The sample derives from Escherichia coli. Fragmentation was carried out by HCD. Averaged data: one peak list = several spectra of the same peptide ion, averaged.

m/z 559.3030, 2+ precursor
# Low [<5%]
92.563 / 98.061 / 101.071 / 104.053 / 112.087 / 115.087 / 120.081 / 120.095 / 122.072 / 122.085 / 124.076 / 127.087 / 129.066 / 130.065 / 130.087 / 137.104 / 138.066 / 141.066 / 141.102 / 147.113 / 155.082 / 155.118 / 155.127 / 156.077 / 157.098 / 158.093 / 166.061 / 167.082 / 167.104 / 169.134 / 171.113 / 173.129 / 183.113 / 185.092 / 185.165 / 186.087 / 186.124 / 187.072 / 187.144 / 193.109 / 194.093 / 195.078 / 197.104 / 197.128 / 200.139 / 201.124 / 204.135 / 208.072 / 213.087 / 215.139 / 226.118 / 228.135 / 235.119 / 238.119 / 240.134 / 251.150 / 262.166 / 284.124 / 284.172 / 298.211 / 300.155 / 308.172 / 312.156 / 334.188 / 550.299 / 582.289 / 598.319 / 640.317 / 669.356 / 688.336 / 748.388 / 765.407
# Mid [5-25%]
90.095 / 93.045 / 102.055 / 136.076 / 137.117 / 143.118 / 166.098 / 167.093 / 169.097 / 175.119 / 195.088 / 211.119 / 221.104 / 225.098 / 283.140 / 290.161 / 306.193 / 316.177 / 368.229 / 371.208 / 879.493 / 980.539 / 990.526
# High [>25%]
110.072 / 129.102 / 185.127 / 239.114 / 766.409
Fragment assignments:
185.127  y1 +R[+10.0083]
300.155  y2 +D
598.319  y5 +NIA
669.356  y6 +A
766.409  y7 +P
879.493  y8 +I
980.539  y9 +T
239.114  b2 +HT
221.104  b2-H2O
334.188  b3-H2O
211.119  a2
550.299  p-H2O^2
141.102  int. PA-CO
158.093  int. AN-CO
169.097  int. PA
186.087  int. AN
187.072  int. AD
187.144  int. TI-CO
197.128  int. TI-H2O
200.139  int. NI-CO
215.139  int. TI
228.135  int. NI
283.140  int. PAN
582.289  int. PANIAD
110.072  Imm-H
Interpretation: HTIPANIADR[+10.0083]
Estimated confidence: very high
Other contenders: nothing close
Modified residues: a heavy SILAC label on R10
Elemental formula: C41[13C]6H78N12[15N]4O15
Calculated mass: 1116.5915 Da
Bonds covered: 7 of 9
Taxon: Escherichia coli
Residues the ladder does not order: N6-A8